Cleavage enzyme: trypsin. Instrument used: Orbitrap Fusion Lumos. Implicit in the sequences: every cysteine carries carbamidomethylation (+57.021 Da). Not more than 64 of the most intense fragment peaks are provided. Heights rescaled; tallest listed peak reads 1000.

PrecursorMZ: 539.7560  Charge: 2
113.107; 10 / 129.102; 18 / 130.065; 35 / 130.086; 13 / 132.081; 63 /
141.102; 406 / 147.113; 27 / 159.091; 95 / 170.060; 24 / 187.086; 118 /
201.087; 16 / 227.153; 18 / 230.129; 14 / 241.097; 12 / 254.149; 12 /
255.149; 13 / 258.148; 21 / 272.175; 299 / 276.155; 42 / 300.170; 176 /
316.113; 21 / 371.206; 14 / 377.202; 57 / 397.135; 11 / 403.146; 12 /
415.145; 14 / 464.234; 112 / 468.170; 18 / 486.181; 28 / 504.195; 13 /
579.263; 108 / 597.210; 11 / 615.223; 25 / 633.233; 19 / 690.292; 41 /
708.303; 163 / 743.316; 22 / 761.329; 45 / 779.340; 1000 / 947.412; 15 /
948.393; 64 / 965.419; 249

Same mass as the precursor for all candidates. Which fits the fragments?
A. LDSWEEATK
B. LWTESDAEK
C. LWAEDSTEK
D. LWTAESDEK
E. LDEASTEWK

(C)
Matching b and y ions: 2 for A, 5 for B, 10 for C, 5 for D and 2 for E.

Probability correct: 99%
Matched peaks: y1-H2O = 129.10, y1-NH3 = 130.09, y1 = 147.11, immonium W = 159.09, int. AE = 201.09, a2 = 272.18, y2 = 276.16, b2 = 300.17, int. AED = 316.11, b3 = 371.21, y3 = 377.20, int. AEDS = 403.15, y4 = 464.23, y5 = 579.26, y6-H2O = 690.29, y6 = 708.30, y7-H2O = 761.33, y7 = 779.34, y8-H2O = 947.41, y8-NH3 = 948.39, y8 = 965.42